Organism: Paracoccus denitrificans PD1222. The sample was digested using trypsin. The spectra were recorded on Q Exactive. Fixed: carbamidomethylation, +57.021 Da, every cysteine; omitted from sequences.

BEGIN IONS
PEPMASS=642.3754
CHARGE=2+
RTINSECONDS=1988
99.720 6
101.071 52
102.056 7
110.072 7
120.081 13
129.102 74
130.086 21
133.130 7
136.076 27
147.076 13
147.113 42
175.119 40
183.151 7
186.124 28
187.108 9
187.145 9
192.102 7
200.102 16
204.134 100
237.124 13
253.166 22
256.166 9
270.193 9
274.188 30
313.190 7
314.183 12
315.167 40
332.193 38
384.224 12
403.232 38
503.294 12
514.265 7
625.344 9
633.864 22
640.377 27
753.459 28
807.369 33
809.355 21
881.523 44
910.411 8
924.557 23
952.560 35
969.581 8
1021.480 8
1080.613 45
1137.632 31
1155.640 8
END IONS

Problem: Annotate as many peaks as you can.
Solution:
m/z 101.071: imm Q
m/z 102.056: imm E
m/z 129.102: y1-H2O
m/z 130.086: y1-NH3
m/z 147.113: y1
m/z 186.124: y2-H2O
m/z 187.108: y2-NH3
m/z 200.102: int QA
m/z 204.134: y2
m/z 253.166: b2-NH3
m/z 270.193: b2
m/z 313.190: int LQA
m/z 314.183: y3-H2O
m/z 315.167: y3-NH3
m/z 332.193: y3
m/z 403.232: y4
m/z 514.265: y5-NH3
m/z 633.864: precursor-NH3++
m/z 640.377: b5
m/z 753.459: b6
m/z 881.523: b7
m/z 952.560: b8
m/z 1080.613: b9
m/z 1137.632: b10

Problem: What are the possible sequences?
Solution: LRLQELQAQGK 99%

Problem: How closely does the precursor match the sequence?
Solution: From the calculated m/z, 642.3751, an error of +0.4 ppm follows.

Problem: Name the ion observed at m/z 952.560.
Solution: The peak at m/z 952.560 is b8: the first 8 residues (LRLQELQA), charge 1+.